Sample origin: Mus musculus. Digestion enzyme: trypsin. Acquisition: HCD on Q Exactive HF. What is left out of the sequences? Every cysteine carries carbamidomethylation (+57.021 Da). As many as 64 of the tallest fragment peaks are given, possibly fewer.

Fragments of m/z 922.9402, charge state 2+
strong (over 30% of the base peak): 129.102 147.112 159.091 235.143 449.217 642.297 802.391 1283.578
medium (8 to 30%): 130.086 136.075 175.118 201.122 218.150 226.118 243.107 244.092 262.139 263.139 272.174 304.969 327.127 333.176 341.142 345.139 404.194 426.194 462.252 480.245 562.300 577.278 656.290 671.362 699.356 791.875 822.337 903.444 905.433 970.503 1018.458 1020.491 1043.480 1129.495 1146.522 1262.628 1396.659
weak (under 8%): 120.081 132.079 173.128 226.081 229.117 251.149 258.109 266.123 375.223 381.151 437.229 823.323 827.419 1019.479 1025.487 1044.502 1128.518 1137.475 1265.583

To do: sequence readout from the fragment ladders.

The neutral mass is 1843.866 Da for the 2+ precursor at m/z 922.9402.

In the y series, reading runs from the C-terminus and begins at water plus a proton (19.018):
y1 147.112: +128.094 = K
y2 262.139: +115.027 = D
y3 375.223: +113.084 = L/I
y4 462.252: +87.029 = S
y5 577.278: +115.026 = D
y7 802.391: +225.113 = a gap, perhaps P + Q
y8 903.444: +101.053 = T
y9 1018.458: +115.014 = D
y10 1146.522: +128.064 = Q
y11 1283.578: +137.056 = H
y12 1396.659: +113.081 = L/I
From the final y ion to the full peptide (MH+): 448.21 = an unread stretch

The b-ion series, read from the N-terminus, with a start of 1.007 (one proton):
b2 263.139: +262.132 = a gap, perhaps V + Y
b3 449.217: +186.078 = W
b4 562.300: +113.083 = L/I
b5 699.356: +137.056 = H
b6 827.419: +128.063 = Q
b8 1043.480: +216.061 = a gap, perhaps D + T, or E + S

Reading, N- to C-terminus: {262.132}WLHQDT{225.113}DSLDK (unresolved stretches are given as masses). L is written for L/I.

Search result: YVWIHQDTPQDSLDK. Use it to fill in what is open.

262.132: YV, 262.132 by calculation
225.113: PQ, 225.111 by calculation
Total: 1843.874 Da calculated, 1843.866 Da from the precursor.

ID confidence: 0.99
Matched peaks: [(147.11, "y1"), (262.14, "y2"), (375.22, "y3"), (462.25, "y4"), (577.28, "y5"), (802.39, "y7"), (903.44, "y8"), (1018.46, "y9"), (1146.52, "y10"), (1283.58, "y11"), (642.30, "y11++"), (1396.66, "y12"), (791.88, "y13++"), (263.14, "b2"), (449.22, "b3"), (562.30, "b4"), (699.36, "b5"), (827.42, "b6"), (1043.48, "b8"), (129.10, "y1-H2O"), (130.09, "y1-NH3"), (1128.52, "y10-H2O"), (1129.50, "y10-NH3"), (1265.58, "y11-H2O"), (1025.49, "b8-H2O"), (235.14, "a2"), (671.36, "a5"), (173.13, "int(SL-CO)"), (201.12, "int(SL)"), (226.12, "int(PQ)"), (229.12, "int(LD)"), (244.09, "int(QD)"), (251.15, "int(IH)"), (266.12, "int(HQ)"), (327.13, "int(QDT-H2O)"), (341.14, "int(PQD)"), (345.14, "int(QDT)"), (381.15, "int(HQD)"), (437.23, "int(WIH)"), (656.29, "int(PQDSLD)"), (136.08, "immonium Y"), (159.09, "immonium W")]